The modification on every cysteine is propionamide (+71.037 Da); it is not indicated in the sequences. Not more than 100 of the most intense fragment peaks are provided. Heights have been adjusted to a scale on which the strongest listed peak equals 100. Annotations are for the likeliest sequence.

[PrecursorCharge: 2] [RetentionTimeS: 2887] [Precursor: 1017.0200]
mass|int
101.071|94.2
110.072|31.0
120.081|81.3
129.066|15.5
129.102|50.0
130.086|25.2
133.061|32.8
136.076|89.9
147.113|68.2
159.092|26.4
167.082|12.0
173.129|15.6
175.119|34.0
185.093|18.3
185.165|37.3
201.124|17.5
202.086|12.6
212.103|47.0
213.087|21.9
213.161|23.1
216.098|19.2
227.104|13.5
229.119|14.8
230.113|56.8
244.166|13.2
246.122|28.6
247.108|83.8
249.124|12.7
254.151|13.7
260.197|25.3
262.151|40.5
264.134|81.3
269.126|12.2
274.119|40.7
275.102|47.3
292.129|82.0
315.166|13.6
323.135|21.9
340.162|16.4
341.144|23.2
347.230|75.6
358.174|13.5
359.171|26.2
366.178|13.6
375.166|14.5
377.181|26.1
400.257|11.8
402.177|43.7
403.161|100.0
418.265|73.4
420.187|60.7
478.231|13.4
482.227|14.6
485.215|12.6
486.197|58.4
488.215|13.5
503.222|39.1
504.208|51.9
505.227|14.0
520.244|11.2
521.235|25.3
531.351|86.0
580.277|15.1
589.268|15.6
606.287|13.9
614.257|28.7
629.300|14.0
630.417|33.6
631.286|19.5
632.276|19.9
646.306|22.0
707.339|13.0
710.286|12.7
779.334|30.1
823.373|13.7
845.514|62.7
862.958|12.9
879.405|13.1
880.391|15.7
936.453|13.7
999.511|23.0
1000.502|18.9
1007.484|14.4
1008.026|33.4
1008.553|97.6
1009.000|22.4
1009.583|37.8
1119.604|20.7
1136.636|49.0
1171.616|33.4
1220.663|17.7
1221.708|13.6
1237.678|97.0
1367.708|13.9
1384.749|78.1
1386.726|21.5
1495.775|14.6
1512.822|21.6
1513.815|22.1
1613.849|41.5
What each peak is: {"a1": 101.07, "immonium F": 120.08, "y1-H2O": 129.10, "y1-NH3": 130.09, "immonium Y": 136.08, "y1": 147.11, "int. SL-CO": 173.13, "int. VL-CO": 185.17, "int. SL": 201.12, "int. QT-H2O": 212.10, "int. VL": 213.16, "int. SQ": 216.10, "int. QT": 230.11, "int. FT": 249.12, "y2": 260.20, "a2": 264.13, "b2-H2O": 274.12, "b2-NH3": 275.10, "b2": 292.13, "int. SQV": 315.17, "int. QTQ-H2O": 340.16, "y3": 347.23, "int. QTQ": 358.17, "int. TQF-H2O": 359.17, "int. TQF": 377.18, "y4-H2O": 400.26, "b3-H2O": 402.18, "b3-NH3": 403.16, "y4": 418.27, "b3": 420.19, "int. TQFT": 478.23, "b4-H2O": 503.22, "b4-NH3": 504.21, "b4": 521.24, "y5": 531.35, "y6": 630.42, "b5-H2O": 631.29, "b5-NH3": 632.28, "b6-NH3": 779.33, "y8": 845.51, "b7-H2O": 879.41, "b7-NH3": 880.39, "parent-H2O++": 1008.03, "y10-NH3": 1119.60, "y10": 1136.64, "y11-NH3": 1220.66, "y11": 1237.68, "y12-NH3": 1367.71, "y12": 1384.75, "y13-NH3": 1495.78, "y13": 1512.82, "y13 M+1": 1513.82, "y14": 1613.85}
Possible identities:
  QYQTQFTQYSQVLASLK, 0.99
PTMs: none
Molecular formula: C92H141N23O29
Theoretical neutral mass: 2032.0266 Da
Precursor error: -0.5 ppm
Matched intensity: 67%
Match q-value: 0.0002
Order not shown by the fragments: Q1-Y2, Q8-Y9, S10-Q11

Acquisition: Digestion of the proteins employed trypsin. MS used: Q Exactive.